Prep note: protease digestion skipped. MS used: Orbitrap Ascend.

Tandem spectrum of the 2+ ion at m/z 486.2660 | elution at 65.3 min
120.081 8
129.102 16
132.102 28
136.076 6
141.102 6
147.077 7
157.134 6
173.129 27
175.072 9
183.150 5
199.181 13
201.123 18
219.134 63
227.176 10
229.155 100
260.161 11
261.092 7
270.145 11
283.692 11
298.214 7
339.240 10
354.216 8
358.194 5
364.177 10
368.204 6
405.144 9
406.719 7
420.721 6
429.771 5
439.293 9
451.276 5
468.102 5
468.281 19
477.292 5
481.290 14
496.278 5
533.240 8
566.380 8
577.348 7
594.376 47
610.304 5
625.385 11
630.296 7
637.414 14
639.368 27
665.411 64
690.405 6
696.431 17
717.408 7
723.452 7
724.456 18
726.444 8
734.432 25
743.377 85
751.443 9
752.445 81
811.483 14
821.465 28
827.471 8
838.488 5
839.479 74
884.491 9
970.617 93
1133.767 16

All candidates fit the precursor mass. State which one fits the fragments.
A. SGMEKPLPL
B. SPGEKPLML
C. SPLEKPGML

Which one? A, SGMEKPLPL.

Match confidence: 99%
What each peak is: y_1 132.102, y_2 229.155, internal KPL 339.240, b_4 405.144, b_8²⁺ 420.721, y_4 439.293, internal EKPL 468.281, b_5 533.240, b_6 630.296, y_6 696.431, b_7 743.377, y_7 827.471, y_8 884.491